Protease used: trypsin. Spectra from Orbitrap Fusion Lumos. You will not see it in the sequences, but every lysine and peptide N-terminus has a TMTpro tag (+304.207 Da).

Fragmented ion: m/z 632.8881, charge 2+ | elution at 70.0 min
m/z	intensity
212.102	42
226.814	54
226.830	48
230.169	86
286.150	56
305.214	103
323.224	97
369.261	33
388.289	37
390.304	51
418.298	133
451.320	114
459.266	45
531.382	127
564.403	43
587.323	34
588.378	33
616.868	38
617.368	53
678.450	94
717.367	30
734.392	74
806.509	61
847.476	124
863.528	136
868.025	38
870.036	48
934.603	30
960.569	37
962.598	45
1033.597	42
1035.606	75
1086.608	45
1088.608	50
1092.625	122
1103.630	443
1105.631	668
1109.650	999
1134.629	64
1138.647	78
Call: LLFQGVQR (99%)
Modifications: only the fixed ones | Chemical formula: C52[13C]7H98N14[15N]2O14 | Theoretical neutral mass: 1263.7624 Da | Precursor error: -0.6 ppm | Share of listed intensity explained: 25% | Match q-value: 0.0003 | Observed mass: 1263.762 Da
Annotation: y2-17 (286.150); cleaved tag (305.214); a1 (390.304); b1 (418.298); y4 (459.266); b2 (531.382); y5 (587.323); b3 (678.450); y6-17 (717.367); y6 (734.392); b4 (806.509); y7 (847.476); b5 (863.528); a6 (934.603); b6 (962.598)